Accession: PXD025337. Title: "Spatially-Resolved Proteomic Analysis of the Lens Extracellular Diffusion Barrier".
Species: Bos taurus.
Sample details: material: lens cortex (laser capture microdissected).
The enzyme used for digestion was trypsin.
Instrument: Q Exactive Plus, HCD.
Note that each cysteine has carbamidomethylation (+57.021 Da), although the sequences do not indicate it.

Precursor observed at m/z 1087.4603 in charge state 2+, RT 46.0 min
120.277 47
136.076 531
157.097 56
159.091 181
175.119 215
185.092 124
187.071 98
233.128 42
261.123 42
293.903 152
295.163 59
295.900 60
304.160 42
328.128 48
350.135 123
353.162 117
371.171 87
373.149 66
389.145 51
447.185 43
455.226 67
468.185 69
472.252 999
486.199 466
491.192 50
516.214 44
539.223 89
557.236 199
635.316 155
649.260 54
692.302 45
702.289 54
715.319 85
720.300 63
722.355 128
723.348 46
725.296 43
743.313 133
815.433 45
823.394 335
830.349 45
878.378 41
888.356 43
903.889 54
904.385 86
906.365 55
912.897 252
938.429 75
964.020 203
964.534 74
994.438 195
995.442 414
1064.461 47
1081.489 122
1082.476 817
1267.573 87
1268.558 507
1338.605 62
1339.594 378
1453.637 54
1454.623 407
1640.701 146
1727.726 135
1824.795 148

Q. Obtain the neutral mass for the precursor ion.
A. 2172.906 Da, where the mass equals 2 times (m/z − 1.00728).

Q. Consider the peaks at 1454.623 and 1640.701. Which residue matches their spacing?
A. Observed 186.078, residue mass 186.079, matched to tryptophan (W).

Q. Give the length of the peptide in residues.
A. 19 residues.

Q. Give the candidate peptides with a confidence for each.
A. GEYPSWDAWSGN[Deamidated]TSYPAER (very high, 99%)

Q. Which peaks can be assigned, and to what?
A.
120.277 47 unknown
136.076 531 immonium Y
157.097 56 int. PS-CO
159.091 181 immonium W
175.119 215 y1
185.092 124 int. PS
187.071 98 b2
233.128 42 int. YP-CO
261.123 42 int. YP
293.903 152 unknown
295.163 59 unknown
295.900 60 unknown
304.160 42 y2
328.128 48 unknown
350.135 123 b3
353.162 117 int. PSW-H2O
371.171 87 int. PSW
373.149 66 int. WDA
389.145 51 int. SWD
447.185 43 b4
455.226 67 y4-NH3
468.185 69 unknown
472.252 999 y4
486.199 466 int. PSWD
491.192 50 unknown
516.214 44 b5-H2O
539.223 89 unknown
557.236 199 int. PSWDA
635.316 155 y5
649.260 54 unknown
692.302 45 a6
702.289 54 b6-H2O
715.319 85 unknown
720.300 63 b6
722.355 128 y6
723.348 46 unknown
725.296 43 unknown
743.313 133 int. PSWDAW
815.433 45 unknown
823.394 335 y7
830.349 45 unknown
878.378 41 unknown
888.356 43 b8-H2O
903.889 54 y16-H2O^2+
904.385 86 y16-NH3^2+
906.365 55 b8
912.897 252 y16^2+
938.429 75 y8
964.020 203 unknown
964.534 74 unknown
994.438 195 y17^2+
995.442 414 y9
1064.461 47 y10-H2O
1081.489 122 unknown
1082.476 817 y10
1267.573 87 unknown
1268.558 507 y11
1338.605 62 unknown
1339.594 378 y12
1453.637 54 unknown
1454.623 407 y13
1640.701 146 y14
1727.726 135 y15
1824.795 148 y16